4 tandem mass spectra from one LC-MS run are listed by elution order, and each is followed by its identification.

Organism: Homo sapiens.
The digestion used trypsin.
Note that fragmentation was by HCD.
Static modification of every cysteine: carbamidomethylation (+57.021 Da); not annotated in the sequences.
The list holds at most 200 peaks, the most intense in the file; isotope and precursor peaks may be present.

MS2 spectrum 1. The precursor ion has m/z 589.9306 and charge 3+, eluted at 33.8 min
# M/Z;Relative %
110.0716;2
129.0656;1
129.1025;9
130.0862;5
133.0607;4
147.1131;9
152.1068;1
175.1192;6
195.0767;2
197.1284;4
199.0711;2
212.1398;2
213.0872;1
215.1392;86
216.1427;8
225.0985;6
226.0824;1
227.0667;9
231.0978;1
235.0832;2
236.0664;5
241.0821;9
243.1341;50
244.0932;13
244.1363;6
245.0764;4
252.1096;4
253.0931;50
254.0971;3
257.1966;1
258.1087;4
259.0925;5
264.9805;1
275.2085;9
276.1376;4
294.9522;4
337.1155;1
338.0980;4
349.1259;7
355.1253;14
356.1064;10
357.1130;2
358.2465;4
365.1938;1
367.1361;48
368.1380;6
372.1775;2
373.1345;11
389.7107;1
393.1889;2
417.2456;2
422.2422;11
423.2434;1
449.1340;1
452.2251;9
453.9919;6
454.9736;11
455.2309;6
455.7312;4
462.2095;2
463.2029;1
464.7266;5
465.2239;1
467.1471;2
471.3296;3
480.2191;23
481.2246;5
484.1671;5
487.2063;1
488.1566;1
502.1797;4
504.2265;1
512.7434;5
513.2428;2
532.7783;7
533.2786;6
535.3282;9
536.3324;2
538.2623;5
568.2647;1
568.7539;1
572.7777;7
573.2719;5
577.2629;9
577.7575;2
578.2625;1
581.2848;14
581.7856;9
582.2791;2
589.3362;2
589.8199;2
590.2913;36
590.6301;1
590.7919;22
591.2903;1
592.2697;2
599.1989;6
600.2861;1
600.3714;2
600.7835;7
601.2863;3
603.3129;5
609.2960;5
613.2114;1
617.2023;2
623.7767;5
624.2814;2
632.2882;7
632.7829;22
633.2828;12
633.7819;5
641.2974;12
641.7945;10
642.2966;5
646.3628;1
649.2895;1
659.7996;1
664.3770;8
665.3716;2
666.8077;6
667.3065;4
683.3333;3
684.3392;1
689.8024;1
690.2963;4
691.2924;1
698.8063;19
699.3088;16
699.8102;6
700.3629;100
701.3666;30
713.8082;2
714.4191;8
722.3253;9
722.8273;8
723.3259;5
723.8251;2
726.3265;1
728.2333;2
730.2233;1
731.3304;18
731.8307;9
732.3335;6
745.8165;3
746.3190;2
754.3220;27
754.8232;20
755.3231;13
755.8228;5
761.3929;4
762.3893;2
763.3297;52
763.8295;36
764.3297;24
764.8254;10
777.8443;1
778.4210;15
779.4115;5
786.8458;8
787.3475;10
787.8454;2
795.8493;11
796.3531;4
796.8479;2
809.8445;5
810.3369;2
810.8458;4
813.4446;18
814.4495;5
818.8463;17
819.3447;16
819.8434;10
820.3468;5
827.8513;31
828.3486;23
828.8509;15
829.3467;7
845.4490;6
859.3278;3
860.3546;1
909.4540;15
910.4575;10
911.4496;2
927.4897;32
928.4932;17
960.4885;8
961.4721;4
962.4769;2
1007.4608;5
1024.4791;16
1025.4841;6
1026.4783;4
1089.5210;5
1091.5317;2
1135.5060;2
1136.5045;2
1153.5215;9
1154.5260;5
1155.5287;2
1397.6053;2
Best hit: LEEDQEDMNELM(ox)KK
ID confidence: 0.99
Theoretical neutral mass: 1766.7703 Da
Residues whose order the peaks leave open: none
Peak identities: 129.1025 = y1-H2O; 130.0862 = y1-NH3; 147.1131 = y1; 215.1392 = a2; 216.1427 = a2 M+1; 227.0667 = int ED-H2O; 231.0978 = int EE-CO; 241.0821 = int EE-H2O; 243.1341 = b2; 244.0932 = int DQ; 244.1363 = b2 M+1; 245.0764 = int ED; 257.1966 = y2-H2O; 258.1087 = int QE; 259.0925 = int EE; 275.2085 = y2; 276.1376 = int M(ox)K; 355.1253 = int EDQ-H2O; 358.2465 = y3-CH4SO; 372.1775 = b3; 373.1345 = int EDQ; 389.7107 = y6++; 422.2422 = y3; 423.2434 = y3 M+1; 455.2309 = y7++; 455.7312 = y7++ M+1; 471.3296 = y4-CH4SO; 487.2063 = b4; 502.1797 = int EEDQ; 504.2265 = y8-NH3++; 512.7434 = y8++; 513.2428 = y8++ M+1; 535.3282 = y4; 536.3324 = y4 M+1; 568.2647 = y9-H2O++; 568.7539 = y9-NH3++; 577.2629 = y9++; 600.3714 = y5-CH4SO; 609.2960 = y10-CH4SO++; 632.2882 = y10-H2O++; 632.7829 = y10-NH3++; 633.2828 = y10-NH3++ M+1; 633.7819 = y10-NH3++ M+2; 641.2974 = y10++; 641.7945 = y10++ M+1; 642.2966 = y10++ M+2; 646.3628 = y5-H2O; 664.3770 = y5; 666.8077 = y11-CH4SO++; 667.3065 = y11-CH4SO++ M+1; 689.8024 = y11-H2O++; 690.2963 = y11-NH3++; 698.8063 = y11++; 699.3088 = y11++ M+1; 699.8102 = y11++ M+2; 714.4191 = y6-CH4SO; 731.3304 = y12-CH4SO++; 731.8307 = y12-CH4SO++ M+1; 732.3335 = y12-CH4SO++ M+2; 754.3220 = y12-H2O++; 754.8232 = y12-H2O++ M+1; 755.3231 = y12-H2O++ M+2; 755.8228 = y12-H2O++ M+3; 761.3929 = y6-NH3; 762.3893 = y6-NH3 M+1; 763.3297 = y12++; 763.8295 = y12++ M+1; 764.3297 = y12++ M+2; 764.8254 = y12++ M+3; 778.4210 = y6; 795.8493 = y13-CH4SO++; 796.3531 = y13-CH4SO++ M+1; 796.8479 = y13-CH4SO++ M+2; 818.8463 = y13-H2O++; 819.3447 = y13-H2O++ M+1; 819.8434 = y13-H2O++ M+2; 820.3468 = y13-H2O++ M+3; 827.8513 = y13++; 828.3486 = y13++ M+1; 828.8509 = y13++ M+2; 829.3467 = y13++ M+3; 859.3278 = b7; 909.4540 = y7; 910.4575 = y7 M+1; 960.4885 = y8-CH4SO; 1007.4608 = y8-NH3; 1024.4791 = y8; 1025.4841 = y8 M+1; 1089.5210 = y9-CH4SO; 1135.5060 = y9-H2O; 1136.5045 = y9-NH3; 1153.5215 = y9; 1154.5260 = y9 M+1; 1155.5287 = y9 M+2

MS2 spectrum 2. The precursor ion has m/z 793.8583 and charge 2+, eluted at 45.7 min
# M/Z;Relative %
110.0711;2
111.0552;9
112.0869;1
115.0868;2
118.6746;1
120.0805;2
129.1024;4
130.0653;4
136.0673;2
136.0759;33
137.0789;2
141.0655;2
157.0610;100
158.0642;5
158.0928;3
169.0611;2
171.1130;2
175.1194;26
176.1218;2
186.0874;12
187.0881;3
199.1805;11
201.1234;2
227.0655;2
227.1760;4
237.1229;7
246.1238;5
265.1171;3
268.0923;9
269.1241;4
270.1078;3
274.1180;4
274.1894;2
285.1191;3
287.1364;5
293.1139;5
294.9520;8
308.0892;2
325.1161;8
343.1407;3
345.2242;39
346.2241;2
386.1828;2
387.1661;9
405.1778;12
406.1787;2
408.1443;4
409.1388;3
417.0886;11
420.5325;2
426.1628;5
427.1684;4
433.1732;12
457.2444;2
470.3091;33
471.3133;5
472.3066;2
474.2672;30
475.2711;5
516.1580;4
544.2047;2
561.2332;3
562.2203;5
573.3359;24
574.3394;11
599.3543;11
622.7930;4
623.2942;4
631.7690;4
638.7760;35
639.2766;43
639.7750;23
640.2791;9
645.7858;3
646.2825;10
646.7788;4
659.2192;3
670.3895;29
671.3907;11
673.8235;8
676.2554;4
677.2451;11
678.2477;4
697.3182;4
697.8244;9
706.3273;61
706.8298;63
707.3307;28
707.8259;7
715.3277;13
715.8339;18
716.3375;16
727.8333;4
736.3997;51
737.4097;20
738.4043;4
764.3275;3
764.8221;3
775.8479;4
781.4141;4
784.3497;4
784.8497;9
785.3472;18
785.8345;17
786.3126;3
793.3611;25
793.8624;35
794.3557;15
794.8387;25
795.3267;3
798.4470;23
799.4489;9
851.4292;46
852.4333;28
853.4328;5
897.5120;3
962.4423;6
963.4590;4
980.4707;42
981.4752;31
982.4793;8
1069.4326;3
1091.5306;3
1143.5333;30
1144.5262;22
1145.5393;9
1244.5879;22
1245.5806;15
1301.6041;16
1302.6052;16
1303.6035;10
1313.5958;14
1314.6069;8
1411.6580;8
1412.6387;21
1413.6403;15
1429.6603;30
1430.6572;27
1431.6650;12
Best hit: (ac)-DQGTYEDYVEGLR
ID confidence: 0.90
Theoretical neutral mass: 1585.6896 Da
Residues whose order the peaks leave open: G11-L12
Peak identities: 112.0869 = Imm-R-NH3; 136.0759 = Imm-Y; 137.0789 = Imm-Y M+1; 158.0928 = y1-NH3; 171.1130 = int GL; 175.1194 = y1; 176.1218 = y1 M+1; 186.0874 = int QG; 237.1229 = int TY-CO; 265.1171 = int TY; 268.0923 = b2-H2O; 269.1241 = int QGT-H2O; 287.1364 = int QGT; 293.1139 = int YE; 325.1161 = b3-H2O; 345.2242 = y3; 346.2241 = y3 M+1; 426.1628 = b4-H2O; 457.2444 = y4-NH3; 474.2672 = y4; 475.2711 = y4 M+1; 573.3359 = y5; 574.3394 = y5 M+1; 622.7930 = y10++; 623.2942 = y10++ M+1; 706.3273 = y12-H2O++; 706.8298 = y12-H2O++ M+1; 707.3307 = y12-H2O++ M+2; 707.8259 = y12-H2O++ M+3; 715.3277 = y12++; 715.8339 = y12++ M+1; 716.3375 = y12++ M+2; 736.3997 = y6; 737.4097 = y6 M+1; 784.8497 = precursor-H2O++; 785.3472 = precursor-NH3++; 851.4292 = y7; 852.4333 = y7 M+1; 853.4328 = y7 M+2; 980.4707 = y8; 981.4752 = y8 M+1; 982.4793 = y8 M+2; 1143.5333 = y9; 1244.5879 = y10; 1245.5806 = y10 M+1; 1301.6041 = y11; 1302.6052 = y11 M+1; 1303.6035 = y11 M+2; 1411.6580 = y12-H2O; 1412.6387 = y12-NH3; 1413.6403 = y12-NH3 M+1; 1429.6603 = y12; 1430.6572 = y12 M+1; 1431.6650 = y12 M+2

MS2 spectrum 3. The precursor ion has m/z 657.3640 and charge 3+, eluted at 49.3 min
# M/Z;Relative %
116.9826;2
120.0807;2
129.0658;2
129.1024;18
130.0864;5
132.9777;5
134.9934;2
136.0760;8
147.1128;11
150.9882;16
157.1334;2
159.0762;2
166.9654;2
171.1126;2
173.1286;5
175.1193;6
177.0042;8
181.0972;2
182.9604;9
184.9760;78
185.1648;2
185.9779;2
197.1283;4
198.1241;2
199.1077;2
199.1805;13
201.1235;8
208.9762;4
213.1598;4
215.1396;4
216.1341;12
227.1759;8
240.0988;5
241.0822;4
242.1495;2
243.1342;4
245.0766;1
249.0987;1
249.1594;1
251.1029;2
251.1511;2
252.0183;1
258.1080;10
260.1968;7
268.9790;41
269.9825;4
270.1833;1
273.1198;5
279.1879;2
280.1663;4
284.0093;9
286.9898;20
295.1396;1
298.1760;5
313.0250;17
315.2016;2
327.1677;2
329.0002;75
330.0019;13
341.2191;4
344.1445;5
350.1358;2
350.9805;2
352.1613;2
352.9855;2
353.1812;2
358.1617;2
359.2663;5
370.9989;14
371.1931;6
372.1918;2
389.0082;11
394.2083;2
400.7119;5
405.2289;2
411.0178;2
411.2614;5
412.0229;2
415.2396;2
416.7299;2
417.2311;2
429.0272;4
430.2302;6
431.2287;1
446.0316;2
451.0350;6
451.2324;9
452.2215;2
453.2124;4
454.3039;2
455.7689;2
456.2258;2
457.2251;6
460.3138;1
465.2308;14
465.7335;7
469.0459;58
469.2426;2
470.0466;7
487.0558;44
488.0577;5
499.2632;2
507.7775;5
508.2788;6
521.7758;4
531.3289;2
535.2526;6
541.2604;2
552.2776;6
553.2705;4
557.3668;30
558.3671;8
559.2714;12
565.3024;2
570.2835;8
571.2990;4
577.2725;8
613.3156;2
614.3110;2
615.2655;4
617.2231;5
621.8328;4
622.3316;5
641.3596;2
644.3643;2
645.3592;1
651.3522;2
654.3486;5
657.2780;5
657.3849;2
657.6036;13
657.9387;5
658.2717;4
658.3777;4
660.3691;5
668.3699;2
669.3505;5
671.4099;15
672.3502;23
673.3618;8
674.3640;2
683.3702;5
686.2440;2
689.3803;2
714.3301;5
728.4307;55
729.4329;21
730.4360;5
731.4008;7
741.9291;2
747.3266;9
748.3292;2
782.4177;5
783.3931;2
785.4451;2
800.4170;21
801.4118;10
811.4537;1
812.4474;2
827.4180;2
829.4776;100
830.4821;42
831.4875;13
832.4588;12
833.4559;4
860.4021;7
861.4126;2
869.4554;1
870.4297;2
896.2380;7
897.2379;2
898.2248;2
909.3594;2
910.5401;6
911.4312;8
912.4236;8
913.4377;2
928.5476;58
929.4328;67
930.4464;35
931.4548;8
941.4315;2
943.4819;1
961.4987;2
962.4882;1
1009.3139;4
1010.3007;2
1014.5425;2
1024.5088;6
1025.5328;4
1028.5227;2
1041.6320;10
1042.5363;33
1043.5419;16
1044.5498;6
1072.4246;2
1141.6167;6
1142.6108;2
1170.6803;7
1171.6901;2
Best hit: SKVDQ(deam)IQEIVTGNPTVIK
ID confidence: 0.99
Theoretical neutral mass: 1969.0732 Da
Residues whose order the peaks leave open: S1-K2
Peak identities: 129.1024 = y1-H2O; 130.0864 = y1-NH3; 147.1128 = y1; 198.1241 = b2-H2O; 199.1077 = b2-NH3; 216.1341 = b2; 260.1968 = y2; 270.1833 = y5-H2O++; 273.1198 = int TGN; 279.1879 = y5++; 298.1760 = b3-NH3; 315.2016 = b3; 344.1445 = int VDQ(deam); 358.1617 = int DQ(deam)I; 359.2663 = y3; 371.1931 = int Q(deam)IQ; 400.7119 = b7++; 411.2614 = int PTVI; 415.2396 = y8++; 430.2302 = b4; 455.7689 = y9-H2O++; 456.2258 = b8-H2O++; 460.3138 = y4; 465.2308 = b8++; 465.7335 = b8++ M+1; 521.7758 = b9++; 541.2604 = b5-H2O; 557.3668 = y5; 558.3671 = y5 M+1; 559.2714 = b5; 613.3156 = b11-NH3++; 621.8328 = b11++; 622.3316 = b11++ M+1; 641.3596 = y12-NH3++; 644.3643 = a6; 654.3486 = b6-H2O; 671.4099 = y6; 672.3502 = b6; 728.4307 = y7; 729.4329 = y7 M+1; 730.4360 = y7 M+2; 783.3931 = b7-NH3; 800.4170 = b7; 812.4474 = y8-NH3; 829.4776 = y8; 830.4821 = y8 M+1; 831.4875 = y8 M+2; 910.5401 = y9-H2O; 912.4236 = b8-NH3; 928.5476 = y9; 1014.5425 = a9; 1041.6320 = y10; 1042.5363 = b9; 1043.5419 = b9 M+1; 1044.5498 = b9 M+2; 1141.6167 = b10; 1142.6108 = b10 M+1; 1170.6803 = y11; 1171.6901 = y11 M+1

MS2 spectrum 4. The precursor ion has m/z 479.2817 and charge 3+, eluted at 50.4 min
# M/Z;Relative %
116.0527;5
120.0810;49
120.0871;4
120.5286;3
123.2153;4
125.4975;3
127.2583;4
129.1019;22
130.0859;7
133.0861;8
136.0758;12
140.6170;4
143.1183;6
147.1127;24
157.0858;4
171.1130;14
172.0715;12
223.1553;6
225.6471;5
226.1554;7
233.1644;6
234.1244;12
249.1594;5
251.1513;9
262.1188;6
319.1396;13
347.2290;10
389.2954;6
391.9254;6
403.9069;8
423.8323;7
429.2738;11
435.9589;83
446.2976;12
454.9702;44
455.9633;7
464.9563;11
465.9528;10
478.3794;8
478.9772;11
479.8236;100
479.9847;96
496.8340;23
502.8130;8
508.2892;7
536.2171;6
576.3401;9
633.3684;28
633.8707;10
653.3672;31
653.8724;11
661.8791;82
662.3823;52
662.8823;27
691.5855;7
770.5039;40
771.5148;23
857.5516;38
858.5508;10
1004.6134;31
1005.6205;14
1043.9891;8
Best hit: LGNFFSPKVVSLK
ID confidence: 0.99
Theoretical neutral mass: 1434.8235 Da
Residues whose order the peaks leave open: P7-V9, S11-L12
Peak identities: 120.0810 = Imm-F; 129.1019 = y1-H2O; 130.0859 = y1-NH3; 143.1183 = a2; 147.1127 = y1; 171.1130 = b2; 172.0715 = int GN; 226.1554 = int PK; 234.1244 = int NF-CO; 262.1188 = int NF; 319.1396 = int GNF; 347.2290 = y3; 429.2738 = y8++; 446.2976 = y4; 502.8130 = y9++; 576.3401 = y10++; 633.3684 = y11++; 633.8707 = y11++ M+1; 653.3672 = y12-NH3++; 653.8724 = y12-NH3++ M+1; 661.8791 = y12++; 662.3823 = y12++ M+1; 662.8823 = y12++ M+2; 770.5039 = y7; 857.5516 = y8; 858.5508 = y8 M+1; 1004.6134 = y9; 1005.6205 = y9 M+1